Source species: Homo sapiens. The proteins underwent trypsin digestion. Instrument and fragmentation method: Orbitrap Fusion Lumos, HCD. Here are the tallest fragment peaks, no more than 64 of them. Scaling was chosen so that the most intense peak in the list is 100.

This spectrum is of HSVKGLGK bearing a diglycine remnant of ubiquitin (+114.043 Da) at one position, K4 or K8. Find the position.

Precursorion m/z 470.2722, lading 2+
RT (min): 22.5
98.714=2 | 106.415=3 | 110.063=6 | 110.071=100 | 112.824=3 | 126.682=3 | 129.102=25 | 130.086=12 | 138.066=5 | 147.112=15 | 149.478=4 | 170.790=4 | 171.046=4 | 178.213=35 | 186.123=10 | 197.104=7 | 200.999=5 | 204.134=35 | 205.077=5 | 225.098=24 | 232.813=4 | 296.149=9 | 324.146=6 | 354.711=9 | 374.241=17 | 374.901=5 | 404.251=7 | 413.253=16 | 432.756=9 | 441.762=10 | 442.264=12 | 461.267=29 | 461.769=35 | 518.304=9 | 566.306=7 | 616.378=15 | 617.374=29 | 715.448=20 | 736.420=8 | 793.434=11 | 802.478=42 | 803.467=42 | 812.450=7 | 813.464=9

Site assignment: K4 (HSVK(gg)GLGK). Compatible with y1 at 147.112, y2 at 204.134 and y4 at 374.241: K4. Not compatible: K8.

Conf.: 99%
Explained peaks:
- 147.112: y1
- 204.134: y2
- 374.241: y4
- 616.378: y5
- 715.448: y6
- 802.478: y7
- 225.098: b2
- 566.306: b4
- 793.434: b7
- 129.102: y1-H2O
- 130.086: y1-NH3
- 186.123: y2-H2O
- 197.104: a2
- 461.267: parent-H2O²⁺
- 413.253: int K(gg)GL
- 110.071: imm(H)